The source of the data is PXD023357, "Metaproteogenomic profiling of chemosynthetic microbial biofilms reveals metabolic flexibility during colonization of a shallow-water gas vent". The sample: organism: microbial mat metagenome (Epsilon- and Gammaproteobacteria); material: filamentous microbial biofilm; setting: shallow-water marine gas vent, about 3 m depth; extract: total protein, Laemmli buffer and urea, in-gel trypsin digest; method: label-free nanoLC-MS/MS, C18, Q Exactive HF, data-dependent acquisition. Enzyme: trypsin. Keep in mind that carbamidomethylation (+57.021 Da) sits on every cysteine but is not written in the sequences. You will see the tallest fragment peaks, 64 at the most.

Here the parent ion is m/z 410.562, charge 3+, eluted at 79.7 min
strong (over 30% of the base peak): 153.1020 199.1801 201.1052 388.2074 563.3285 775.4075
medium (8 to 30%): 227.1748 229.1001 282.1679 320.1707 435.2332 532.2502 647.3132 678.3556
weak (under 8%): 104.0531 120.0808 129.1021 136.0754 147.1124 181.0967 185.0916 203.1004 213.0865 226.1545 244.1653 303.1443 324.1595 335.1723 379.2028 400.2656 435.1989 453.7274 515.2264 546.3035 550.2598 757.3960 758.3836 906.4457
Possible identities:
  IIPMPDYRPK 99%
Monoisotopic mass: 1228.6638 Da; Share of listed intensity explained: 81%; Bonds covered: 8 of 9; Measured neutral mass: 1228.664 Da; Stretches of unproven order: none
Peak assignments: {"y6": 775.41, "internal PM-CO": 201.11, "y4": 563.33, "a2": 199.18, "y6²⁺": 388.21, "internal PM": 229.10, "y5": 678.36, "b2": 227.17, "internal PDYR": 532.25, "y4²⁺": 282.17, "internal YR": 320.17, "y7": 906.45, "internal PD": 213.09, "y4-NH3": 546.30, "y6-NH3": 758.38, "immonium M": 104.05, "y2": 244.17, "y3": 400.27, "y2-H2O": 226.15, "y7²⁺": 453.73, "immonium Y": 136.08, "y1-H2O": 129.10, "internal PD-CO": 185.09, "internal DYR": 435.20, "y8³⁺": 335.17, "y6-H2O": 757.40, "y1": 147.11, "y6-H2O²⁺": 379.20}